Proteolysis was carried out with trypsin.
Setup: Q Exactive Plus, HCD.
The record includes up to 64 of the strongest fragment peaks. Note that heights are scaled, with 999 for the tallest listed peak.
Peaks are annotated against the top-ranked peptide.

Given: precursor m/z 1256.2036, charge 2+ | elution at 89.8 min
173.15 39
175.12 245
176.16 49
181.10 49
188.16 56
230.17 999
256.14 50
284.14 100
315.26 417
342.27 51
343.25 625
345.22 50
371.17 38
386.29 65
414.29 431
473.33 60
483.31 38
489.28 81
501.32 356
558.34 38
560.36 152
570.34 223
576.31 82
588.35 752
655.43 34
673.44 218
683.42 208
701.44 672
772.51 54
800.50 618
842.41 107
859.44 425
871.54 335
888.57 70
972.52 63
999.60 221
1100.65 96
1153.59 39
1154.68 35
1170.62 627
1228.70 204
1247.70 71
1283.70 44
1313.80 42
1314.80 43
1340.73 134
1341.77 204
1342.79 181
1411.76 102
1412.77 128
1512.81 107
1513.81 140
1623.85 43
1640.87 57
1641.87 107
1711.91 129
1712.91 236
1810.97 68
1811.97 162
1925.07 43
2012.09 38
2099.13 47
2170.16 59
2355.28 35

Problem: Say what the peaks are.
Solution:
m/z 175.12: y1 +R
m/z 345.22: y3 +GL
m/z 489.28: y5 +GS
m/z 576.31: y6 +S
m/z 859.44: y8 +PW
m/z 972.52: y9 +L
m/z 1170.62: y11 +PT
m/z 1283.70: y12 +I
m/z 1340.73: y13 +G
m/z 1411.76: y14 +A
m/z 1512.81: y15 +T
m/z 1640.87: y16 +Q
m/z 1711.91: y17 +A
m/z 1810.97: y18 +V
m/z 343.25: b1 +[+229.1629]-I
m/z 414.29: b2 +A
m/z 501.32: b3 +S
m/z 588.35: b4 +S
m/z 701.44: b5 +I
m/z 800.50: b6 +V
m/z 871.54: b7 +A
m/z 999.60: b8 +Q
m/z 1100.65: b9 +T
m/z 1228.70: b11 +AG
m/z 842.41: y8-NH3
m/z 1153.59: y11-NH3
m/z 1623.85: y16-NH3
m/z 483.31: b3-H2O
m/z 570.34: b4-H2O
m/z 683.42: b5-H2O
m/z 315.26: a1
m/z 386.29: a2
m/z 473.33: a3
m/z 560.36: a4
m/z 673.44: a5
m/z 772.51: a6
m/z 1247.70: precursor-NH3²⁺
m/z 256.14: int. PW-CO
m/z 284.14: int. PW
m/z 371.17: int. PWS
m/z 230.17: cleaved tag
m/z 1412.77: y14 M+1
m/z 1513.81: y15 M+1
m/z 1641.87: y16 M+1
m/z 1712.91: y17 M+1

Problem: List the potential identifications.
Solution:
* [+229.1629]-IASSIVAQTAGIPTLPWSGSGLR	firm

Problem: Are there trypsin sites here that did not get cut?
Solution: There are none.

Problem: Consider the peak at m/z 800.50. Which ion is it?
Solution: The annotation at m/z 800.50 is b6, which stands for the first 6 residues (IASSIV), charge 1+.

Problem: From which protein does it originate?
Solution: Acetyl-CoA carboxylase 1 (Acaca, Q5SWU9), residues 243 to 265.

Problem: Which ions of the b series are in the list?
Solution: b1, b2, b3, b4, b5, b6, b7, b8, b9 and b11.